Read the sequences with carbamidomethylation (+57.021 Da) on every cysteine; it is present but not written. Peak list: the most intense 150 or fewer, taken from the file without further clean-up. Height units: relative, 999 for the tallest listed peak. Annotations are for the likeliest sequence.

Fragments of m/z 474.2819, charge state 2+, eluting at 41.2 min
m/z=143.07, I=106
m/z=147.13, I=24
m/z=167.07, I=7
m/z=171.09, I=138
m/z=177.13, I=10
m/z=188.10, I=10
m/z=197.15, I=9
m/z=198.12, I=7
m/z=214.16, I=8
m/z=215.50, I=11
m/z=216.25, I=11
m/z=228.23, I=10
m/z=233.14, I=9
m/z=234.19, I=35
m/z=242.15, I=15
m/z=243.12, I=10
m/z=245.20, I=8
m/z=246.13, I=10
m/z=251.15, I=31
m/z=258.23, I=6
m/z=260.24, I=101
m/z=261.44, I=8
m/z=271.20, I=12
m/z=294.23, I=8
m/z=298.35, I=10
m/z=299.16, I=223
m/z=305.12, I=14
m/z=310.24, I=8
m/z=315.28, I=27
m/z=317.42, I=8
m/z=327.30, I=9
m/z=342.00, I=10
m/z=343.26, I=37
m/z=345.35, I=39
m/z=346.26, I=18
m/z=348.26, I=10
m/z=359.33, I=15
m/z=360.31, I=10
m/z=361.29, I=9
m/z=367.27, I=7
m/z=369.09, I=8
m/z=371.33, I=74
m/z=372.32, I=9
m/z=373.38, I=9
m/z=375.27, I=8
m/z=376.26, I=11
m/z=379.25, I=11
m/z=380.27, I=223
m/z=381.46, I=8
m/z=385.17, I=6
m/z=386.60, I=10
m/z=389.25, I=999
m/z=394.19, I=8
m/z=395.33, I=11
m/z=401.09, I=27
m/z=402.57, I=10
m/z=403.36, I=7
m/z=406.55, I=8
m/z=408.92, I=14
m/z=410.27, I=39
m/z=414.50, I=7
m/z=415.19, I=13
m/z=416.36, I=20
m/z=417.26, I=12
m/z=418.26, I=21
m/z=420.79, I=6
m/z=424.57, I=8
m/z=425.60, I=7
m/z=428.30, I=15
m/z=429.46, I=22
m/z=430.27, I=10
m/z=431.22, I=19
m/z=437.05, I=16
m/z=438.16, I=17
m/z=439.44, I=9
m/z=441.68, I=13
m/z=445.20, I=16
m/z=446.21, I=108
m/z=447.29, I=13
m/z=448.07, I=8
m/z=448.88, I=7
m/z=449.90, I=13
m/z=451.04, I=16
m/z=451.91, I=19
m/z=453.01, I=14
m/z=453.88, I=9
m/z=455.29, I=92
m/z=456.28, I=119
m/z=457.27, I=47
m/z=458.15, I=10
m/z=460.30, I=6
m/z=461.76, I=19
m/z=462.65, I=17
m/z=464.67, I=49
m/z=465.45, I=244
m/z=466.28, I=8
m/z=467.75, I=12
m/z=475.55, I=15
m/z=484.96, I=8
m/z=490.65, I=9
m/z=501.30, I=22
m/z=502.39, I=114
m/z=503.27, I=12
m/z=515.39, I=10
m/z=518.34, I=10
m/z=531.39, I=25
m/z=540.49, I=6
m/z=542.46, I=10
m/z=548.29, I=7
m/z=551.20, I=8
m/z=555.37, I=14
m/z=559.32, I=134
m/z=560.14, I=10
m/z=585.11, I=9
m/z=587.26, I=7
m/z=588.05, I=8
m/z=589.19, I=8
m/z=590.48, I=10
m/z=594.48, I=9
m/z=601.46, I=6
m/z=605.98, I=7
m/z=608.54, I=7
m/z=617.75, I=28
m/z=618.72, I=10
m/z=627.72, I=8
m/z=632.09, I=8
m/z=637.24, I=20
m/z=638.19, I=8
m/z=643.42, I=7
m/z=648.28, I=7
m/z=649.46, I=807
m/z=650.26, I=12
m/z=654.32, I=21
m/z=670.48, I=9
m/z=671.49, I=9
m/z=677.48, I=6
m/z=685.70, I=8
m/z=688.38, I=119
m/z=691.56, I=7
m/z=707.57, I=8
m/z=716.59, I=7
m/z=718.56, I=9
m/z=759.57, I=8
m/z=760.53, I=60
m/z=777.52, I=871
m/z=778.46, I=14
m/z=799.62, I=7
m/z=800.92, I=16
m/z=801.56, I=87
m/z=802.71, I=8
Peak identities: [(147.13, "y1 +K"), (260.24, "y2 +L"), (389.25, "y3 +E"), (502.39, "y4 +L"), (649.46, "y5 +F"), (777.52, "y6 +Q"), (171.09, "b2 +GI"), (299.16, "b3 +Q"), (446.21, "b4 +F"), (559.32, "b5 +L"), (688.38, "b6 +E"), (801.56, "b7 +L"), (371.33, "y3-H2O"), (760.53, "y6-NH3"), (380.27, "y6-H2O++"), (143.07, "a2"), (418.26, "a4"), (531.39, "a5"), (465.45, "parent-H2O++"), (372.32, "y3-H2O isotope"), (447.29, "b4 isotope"), (503.27, "y4 isotope"), (560.14, "b5 isotope"), (778.46, "y6 isotope"), (802.71, "b7 isotope")]
First choice: GIQFLELK
Estimated confidence: 99%
Monoisotopic mass: 946.5488 Da | Precursor error: +0.5 ppm | Explained intensity: 72% | Backbone bonds with an ion: 6 of 7 | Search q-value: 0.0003 | Protein: Imidazole glycerol phosphate synthase subunit HisF (hisF, O34727) | Organism: Bacillus subtilis | Observed mass: 946.549 Da | Order not shown by the fragments: G1-I2

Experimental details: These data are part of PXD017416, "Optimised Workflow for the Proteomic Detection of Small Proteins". The sample originates from Bacillus subtilis subsp. subtilis str. 168. It compares small protein enrichment on small-pore solid phase material, alternative proteases to trypsin (Lys-C, Arg-C, chymotrypsin) and a proteogenomic search database, and applies the protocol to cells grown under 14 conditions. Recorded for this sample: strain: 168 trp+; material: cells (intracellular proteins); extract: Lys-C digest; method: LTQ Orbitrap Elite, CID. Proteins were subjected to digestion with trypsin. MS2 fragmentation method: CID. Fragment tolerance: 0.5 m/z.